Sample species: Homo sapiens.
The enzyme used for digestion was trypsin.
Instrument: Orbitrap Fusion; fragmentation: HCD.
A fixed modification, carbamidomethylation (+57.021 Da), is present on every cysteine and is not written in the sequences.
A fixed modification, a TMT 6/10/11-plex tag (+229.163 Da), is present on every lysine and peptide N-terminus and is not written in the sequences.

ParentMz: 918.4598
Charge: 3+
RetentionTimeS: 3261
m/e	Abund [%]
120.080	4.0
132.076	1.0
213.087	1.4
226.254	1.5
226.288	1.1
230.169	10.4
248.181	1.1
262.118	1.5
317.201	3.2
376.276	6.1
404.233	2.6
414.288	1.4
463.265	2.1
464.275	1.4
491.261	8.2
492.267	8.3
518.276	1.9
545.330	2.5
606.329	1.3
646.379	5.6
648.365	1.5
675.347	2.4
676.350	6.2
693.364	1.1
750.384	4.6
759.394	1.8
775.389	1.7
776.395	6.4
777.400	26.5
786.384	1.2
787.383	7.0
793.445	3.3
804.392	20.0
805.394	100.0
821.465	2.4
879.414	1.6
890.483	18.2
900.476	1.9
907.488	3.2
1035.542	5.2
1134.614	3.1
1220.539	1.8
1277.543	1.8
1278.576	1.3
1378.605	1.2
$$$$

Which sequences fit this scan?
LAMTFNQVIQTGPDEEGSDDK 99%

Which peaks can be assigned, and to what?
230.169 cleaved tag | 376.276 y(1) | 646.379 b(4) | 1035.542 b(7) | 750.384 y(5) | 120.080 F immonium | 793.445 b(5) | 907.488 b(6) | 1134.614 b(8) | 545.330 b(3) | 675.347 y(4)-H2O | 1220.539 y(9) | 879.414 y(6) | 414.288 b(2) | 606.329 y(3) | 1378.605 y(11) | 693.364 y(4)